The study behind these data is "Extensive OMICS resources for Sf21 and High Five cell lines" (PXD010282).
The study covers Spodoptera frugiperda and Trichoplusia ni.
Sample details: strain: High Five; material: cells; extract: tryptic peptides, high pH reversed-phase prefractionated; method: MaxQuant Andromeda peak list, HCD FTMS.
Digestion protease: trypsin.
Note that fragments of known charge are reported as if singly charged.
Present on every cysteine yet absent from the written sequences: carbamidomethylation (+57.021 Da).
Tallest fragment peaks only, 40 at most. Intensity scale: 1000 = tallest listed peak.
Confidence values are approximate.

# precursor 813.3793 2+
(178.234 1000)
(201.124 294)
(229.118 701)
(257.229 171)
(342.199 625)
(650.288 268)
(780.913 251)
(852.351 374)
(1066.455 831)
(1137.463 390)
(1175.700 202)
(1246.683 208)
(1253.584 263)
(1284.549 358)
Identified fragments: 201.124: a2 | 229.118: b2 | 342.199: b3 | 650.288: y6 | 852.351: y8 | 1066.455: y10 | 1137.463: y11 | 1284.549: y12
Best match: DLIFADVSDGSCAQK
Confidence in the match: probable
Formula: C68H108N18O26S
Theoretical neutral mass: 1624.7403 Da
Share of listed intensity explained: 65%
Observed mass: 1624.744 Da